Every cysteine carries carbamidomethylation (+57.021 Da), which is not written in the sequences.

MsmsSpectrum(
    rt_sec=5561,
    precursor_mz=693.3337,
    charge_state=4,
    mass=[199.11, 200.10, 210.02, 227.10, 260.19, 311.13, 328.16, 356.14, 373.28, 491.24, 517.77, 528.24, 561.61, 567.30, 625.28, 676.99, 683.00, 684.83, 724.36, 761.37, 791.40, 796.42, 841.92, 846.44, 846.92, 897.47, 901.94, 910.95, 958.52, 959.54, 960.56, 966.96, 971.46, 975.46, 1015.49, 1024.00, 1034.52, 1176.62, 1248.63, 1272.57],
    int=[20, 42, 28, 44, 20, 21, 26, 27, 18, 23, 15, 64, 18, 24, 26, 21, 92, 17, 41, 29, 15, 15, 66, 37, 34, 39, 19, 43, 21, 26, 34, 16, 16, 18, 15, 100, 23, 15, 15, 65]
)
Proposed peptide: AQQAEPVPEEGLCLDVHTLEELHR
Assignment confidence: good
Modifications: only the fixed ones
Calculated monoisotopic mass: 2769.3392 Da
Precursor error: -12.1 ppm
Explained intensity: 66%
Bond coverage: 15 of 23
Neutral mass: 2769.306 Da
What each peak is:
1024.00 → y17 2+
683.00 → y17 3+
528.24 → b5
227.10 → internal EP
910.95 → y15 2+
200.10 → b2
724.36 → b7
897.47 → y7
846.44 → y14 2+
761.37 → y12 2+
356.14 → internal PEE
625.28 → b6
328.16 → b3
567.30 → y9 2+
1034.52 → y8
311.13 → b3-NH3
199.11 → internal EP-CO
901.94 → y15-H2O 2+
975.46 → y16 2+
966.96 → y16-NH3 2+
1015.49 → y17-NH3 2+
1248.63 → y10
517.77 → y8 2+
791.40 → y20 3+
796.42 → y6

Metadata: Species of origin: Cricetulus griseus. The sample: strain: CHO-K1 (monoclonal antibody producing); material: cells; medium: SFM-II; treatment: temperature shift to 31 °C. Digest: trypsin. Tandem mass spectra were obtained on Orbitrap Eclipse by means of HCD fragmentation.